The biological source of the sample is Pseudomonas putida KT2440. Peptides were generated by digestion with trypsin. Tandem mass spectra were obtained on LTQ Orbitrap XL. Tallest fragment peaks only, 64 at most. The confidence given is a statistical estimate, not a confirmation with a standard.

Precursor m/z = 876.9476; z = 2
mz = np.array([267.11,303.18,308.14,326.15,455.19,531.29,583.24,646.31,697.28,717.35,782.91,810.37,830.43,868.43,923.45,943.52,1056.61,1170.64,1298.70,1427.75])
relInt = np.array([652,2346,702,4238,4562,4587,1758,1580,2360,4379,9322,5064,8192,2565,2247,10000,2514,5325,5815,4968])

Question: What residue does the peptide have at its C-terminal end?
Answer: R (arginine).

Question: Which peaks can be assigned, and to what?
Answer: 267.11 int. HE | 303.18 y2+ | 308.14 b3-H2O+ | 326.15 b3+ | 455.19 b4+ | 531.29 y4+ | 583.24 b5+ | 646.31 y5+ | 697.28 b6+ | 717.35 y6+ | 782.91 y13++ | 810.37 b7+ | 830.43 y7+ | 868.43 p-NH3++ | 923.45 b8+ | 943.52 y8+ | 1056.61 y9+ | 1170.64 y10+ | 1298.70 y11+ | 1427.75 y12+

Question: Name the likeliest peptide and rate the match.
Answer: TSHEQNIILADVEQR
Confidence: 99%
Not ruled out: none close

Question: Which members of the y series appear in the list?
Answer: y2, y4, y5, y6, y7, y8, y9, y10, y11, y12 and y13.

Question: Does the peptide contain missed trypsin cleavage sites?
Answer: There are none.